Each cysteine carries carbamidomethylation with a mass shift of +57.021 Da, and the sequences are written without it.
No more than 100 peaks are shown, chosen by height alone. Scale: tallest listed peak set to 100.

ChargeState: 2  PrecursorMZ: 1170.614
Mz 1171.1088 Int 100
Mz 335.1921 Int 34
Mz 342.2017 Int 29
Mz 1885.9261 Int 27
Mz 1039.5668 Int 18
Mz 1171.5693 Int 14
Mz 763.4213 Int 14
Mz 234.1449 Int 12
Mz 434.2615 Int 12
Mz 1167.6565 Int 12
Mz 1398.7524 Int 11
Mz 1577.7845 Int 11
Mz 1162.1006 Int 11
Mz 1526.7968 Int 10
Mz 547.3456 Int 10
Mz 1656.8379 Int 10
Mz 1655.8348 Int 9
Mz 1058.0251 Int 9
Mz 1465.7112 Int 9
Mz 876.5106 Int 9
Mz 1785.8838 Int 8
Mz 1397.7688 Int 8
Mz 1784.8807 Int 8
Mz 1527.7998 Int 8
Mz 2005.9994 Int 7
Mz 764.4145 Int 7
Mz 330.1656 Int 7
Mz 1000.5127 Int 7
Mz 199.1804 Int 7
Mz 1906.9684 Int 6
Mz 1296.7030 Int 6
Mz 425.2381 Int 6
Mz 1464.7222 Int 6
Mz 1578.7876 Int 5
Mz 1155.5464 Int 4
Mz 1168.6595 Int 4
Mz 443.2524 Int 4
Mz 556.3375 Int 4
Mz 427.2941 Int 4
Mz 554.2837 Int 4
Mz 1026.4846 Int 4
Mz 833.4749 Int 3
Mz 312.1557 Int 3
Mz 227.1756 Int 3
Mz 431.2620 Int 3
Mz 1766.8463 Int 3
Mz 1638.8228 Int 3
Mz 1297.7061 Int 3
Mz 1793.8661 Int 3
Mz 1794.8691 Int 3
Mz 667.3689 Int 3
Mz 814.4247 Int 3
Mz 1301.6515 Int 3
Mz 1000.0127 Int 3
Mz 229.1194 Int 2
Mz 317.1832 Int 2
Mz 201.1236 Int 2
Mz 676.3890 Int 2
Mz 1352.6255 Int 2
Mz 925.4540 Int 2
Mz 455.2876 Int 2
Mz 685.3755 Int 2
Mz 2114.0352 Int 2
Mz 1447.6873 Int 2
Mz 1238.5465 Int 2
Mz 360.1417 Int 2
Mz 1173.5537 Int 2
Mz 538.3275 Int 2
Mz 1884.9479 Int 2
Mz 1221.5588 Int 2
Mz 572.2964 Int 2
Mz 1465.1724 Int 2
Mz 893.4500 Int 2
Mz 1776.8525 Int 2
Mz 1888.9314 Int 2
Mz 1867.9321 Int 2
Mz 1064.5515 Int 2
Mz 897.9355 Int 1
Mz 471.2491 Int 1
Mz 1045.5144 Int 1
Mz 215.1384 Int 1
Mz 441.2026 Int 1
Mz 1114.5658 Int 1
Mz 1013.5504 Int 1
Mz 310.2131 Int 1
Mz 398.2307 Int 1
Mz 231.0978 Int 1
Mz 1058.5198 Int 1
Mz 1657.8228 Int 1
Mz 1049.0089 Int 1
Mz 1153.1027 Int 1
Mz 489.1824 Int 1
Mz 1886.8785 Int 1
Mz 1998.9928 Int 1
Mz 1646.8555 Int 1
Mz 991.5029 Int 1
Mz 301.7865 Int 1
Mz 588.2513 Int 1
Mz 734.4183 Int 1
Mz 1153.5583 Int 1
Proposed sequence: LLDLTEEETEKYISELVTSK, probability 0.90
Mods: none; Formula: C103H170N22O39; Theoretical neutral mass: 2339.1996 Da; Bonds covered: 17 of 19; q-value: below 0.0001; Source protein: PCI domain-containing protein (SMACR_04308, A0A8S9A2G9); Location: 402-421; Order not shown by the fragments: S19-K20
What each peak is: {"199.1804": "a2", "201.1236": "internal IS", "215.1384": "internal LT", "227.1756": "b2", "229.1194": "internal LD", "231.0978": "internal TE", "234.1449": "y2", "312.1557": "internal DLT-H2O", "317.1832": "y3-H2O", "330.1656": "internal DLT", "335.1921": "y3", "342.2017": "b3", "360.1417": "internal TEE", "427.2941": "a4", "434.2615": "y4", "443.2524": "internal LDLT", "455.2876": "b4", "489.1824": "internal TEEE", "538.3275": "b5-H2O", "547.3456": "y5", "556.3375": "b5", "667.3689": "b6-H2O", "676.3890": "y6", "685.3755": "b6", "763.4213": "y7", "814.4247": "b7", "876.5106": "y8", "925.4540": "b8-H2O", "991.5029": "y17-NH3^2+", "1000.0127": "y17^2+", "1026.4846": "b9-H2O", "1039.5668": "y9", "1045.5144": "b18-NH3^2+", "1049.0089": "y18-NH3^2+", "1155.5464": "b10-H2O", "1162.1006": "precursor-NH3^2+", "1167.6565": "y10", "1168.6595": "y10 isotope", "1173.5537": "b10", "1296.7030": "y11", "1297.7061": "y11 isotope", "1301.6515": "b11", "1397.7688": "y12", "1447.6873": "b12-NH3", "1464.7222": "b12", "1526.7968": "y13", "1527.7998": "y13 isotope", "1577.7845": "b13", "1578.7876": "b13 isotope", "1638.8228": "y14-NH3", "1655.8348": "y14", "1656.8379": "y14 isotope", "1766.8463": "y15-H2O", "1776.8525": "b15-NH3", "1784.8807": "y15", "1785.8838": "y15 isotope", "1793.8661": "b15", "1794.8691": "b15 isotope", "1867.9321": "y16-H2O", "1885.9261": "y16", "1888.9314": "b16-H2O", "1906.9684": "b16", "1998.9928": "y17", "2005.9994": "b17", "2114.0352": "y18"}

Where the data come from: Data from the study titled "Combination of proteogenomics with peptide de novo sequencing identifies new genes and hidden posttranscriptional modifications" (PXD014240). Origin (species): Sordaria macrospora. Sample conditions: strain: R19027 (wild type); genotype: wild type; genome: PRJNA391581; material: mycelium; time: 7 days; medium: BMM liquid medium; method: trypsin digestion, pH 8. Protein cleavage by trypsin.